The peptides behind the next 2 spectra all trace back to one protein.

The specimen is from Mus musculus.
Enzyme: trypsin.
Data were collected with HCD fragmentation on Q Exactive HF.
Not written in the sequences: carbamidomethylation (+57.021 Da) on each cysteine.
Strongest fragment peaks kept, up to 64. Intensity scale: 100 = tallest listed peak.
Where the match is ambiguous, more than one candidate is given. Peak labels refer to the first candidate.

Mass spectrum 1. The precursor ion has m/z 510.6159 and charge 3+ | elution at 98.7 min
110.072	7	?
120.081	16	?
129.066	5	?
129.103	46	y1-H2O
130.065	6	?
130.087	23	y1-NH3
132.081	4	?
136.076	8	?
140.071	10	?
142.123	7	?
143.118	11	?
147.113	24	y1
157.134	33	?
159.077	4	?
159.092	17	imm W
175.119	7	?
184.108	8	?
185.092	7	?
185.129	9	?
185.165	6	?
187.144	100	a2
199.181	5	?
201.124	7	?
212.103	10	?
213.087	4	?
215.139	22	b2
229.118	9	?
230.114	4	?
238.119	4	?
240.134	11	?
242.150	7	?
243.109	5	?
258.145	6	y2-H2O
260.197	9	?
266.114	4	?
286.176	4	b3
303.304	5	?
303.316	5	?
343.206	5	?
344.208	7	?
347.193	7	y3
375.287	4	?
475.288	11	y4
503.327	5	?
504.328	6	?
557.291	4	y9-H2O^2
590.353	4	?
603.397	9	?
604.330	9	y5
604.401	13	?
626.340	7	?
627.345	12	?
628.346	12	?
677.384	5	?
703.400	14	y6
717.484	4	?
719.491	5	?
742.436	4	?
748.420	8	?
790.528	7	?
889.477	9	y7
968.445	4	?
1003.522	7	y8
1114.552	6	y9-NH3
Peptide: TLAIQNWVEKAEK [confident]

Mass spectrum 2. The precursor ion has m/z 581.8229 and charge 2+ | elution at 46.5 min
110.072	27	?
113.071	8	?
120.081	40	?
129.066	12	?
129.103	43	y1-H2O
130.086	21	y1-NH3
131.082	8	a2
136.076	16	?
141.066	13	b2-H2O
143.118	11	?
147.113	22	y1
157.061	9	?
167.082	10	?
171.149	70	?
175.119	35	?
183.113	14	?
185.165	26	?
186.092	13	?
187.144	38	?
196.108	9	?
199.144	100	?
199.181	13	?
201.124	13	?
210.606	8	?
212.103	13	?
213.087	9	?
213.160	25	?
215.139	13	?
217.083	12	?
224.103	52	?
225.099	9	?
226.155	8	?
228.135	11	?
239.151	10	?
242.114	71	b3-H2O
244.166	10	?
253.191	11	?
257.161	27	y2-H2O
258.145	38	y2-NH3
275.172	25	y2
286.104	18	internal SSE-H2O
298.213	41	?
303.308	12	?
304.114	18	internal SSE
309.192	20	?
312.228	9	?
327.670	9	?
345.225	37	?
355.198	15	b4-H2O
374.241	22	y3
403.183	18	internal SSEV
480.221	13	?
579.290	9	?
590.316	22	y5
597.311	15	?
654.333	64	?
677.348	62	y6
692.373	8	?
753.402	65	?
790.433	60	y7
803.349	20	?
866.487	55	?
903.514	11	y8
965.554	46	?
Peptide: GTTLLSSEVQK [confident]

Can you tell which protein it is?
Cytoplasmic dynein 2 heavy chain 1 (Dync2h1, Q45VK7).